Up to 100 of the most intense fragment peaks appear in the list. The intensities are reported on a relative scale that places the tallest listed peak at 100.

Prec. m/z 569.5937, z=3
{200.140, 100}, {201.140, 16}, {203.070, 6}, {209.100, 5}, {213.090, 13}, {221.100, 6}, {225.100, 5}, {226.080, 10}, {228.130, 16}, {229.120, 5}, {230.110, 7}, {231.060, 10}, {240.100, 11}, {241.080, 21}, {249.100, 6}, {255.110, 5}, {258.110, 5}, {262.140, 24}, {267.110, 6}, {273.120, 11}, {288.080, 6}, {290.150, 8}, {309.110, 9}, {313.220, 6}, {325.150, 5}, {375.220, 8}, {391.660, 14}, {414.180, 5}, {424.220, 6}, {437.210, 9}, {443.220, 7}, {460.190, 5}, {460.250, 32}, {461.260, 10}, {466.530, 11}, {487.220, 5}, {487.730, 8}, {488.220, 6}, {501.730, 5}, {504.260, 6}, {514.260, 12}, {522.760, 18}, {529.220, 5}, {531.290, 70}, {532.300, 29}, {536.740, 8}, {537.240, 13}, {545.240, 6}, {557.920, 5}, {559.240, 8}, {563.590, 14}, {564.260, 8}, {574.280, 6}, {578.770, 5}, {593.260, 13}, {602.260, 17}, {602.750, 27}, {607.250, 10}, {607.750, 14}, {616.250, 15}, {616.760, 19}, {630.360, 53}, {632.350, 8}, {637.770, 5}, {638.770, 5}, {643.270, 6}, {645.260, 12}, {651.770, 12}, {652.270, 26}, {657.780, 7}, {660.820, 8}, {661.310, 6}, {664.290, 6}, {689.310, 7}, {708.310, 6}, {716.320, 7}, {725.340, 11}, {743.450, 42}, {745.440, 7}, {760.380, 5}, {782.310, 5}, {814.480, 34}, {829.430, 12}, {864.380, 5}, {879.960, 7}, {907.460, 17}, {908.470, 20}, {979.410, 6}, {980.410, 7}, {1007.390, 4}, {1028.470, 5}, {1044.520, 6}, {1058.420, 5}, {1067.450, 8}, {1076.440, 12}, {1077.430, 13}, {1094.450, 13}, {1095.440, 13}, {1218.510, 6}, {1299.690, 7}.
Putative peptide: QEEFEHFQQELDK (almost certain)
Elemental formula: C75H107N19O27; Monoisotopic mass: 1705.7584 Da; Explained intensity: 23%; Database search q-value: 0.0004; Protein: Protein ERGIC-53 (Lman1, Q62902); Residues: 298-310; Protein's organism: Rattus norvegicus; Observed mass: 1705.759 Da; Peptide ends: one end was not made by the enzyme; Residues the ladder does not order: Q1-E2, F4-E5, D12-K13
Matched peaks:
a2	230.110
b2-H2O	240.100
b2-NH3	241.080
b2	258.110
y2	262.140
y3	375.220
b6-H2O²⁺	391.660
int(FEH)	414.180
y4	504.260
y8²⁺	522.760
b8-H2O²⁺	529.220
parent-H2O³⁺	563.590
y9-NH3²⁺	578.770
b9-H2O²⁺	593.260
b9²⁺	602.260
b5-H2O	645.260
b10-H2O²⁺	657.780
y10²⁺	660.820
y11-H2O²⁺	716.320
y11²⁺	725.340
y6	760.380
b6-H2O	782.310
y7	907.460
y7 isotope	908.470
y8	1044.520
b8-NH3	1058.420

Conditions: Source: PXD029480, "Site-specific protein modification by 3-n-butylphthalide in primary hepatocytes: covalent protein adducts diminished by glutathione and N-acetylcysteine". Sample organism: Rattus norvegicus. Digestion enzyme: trypsin. What were the spectra measured on? Q Exactive HF-X.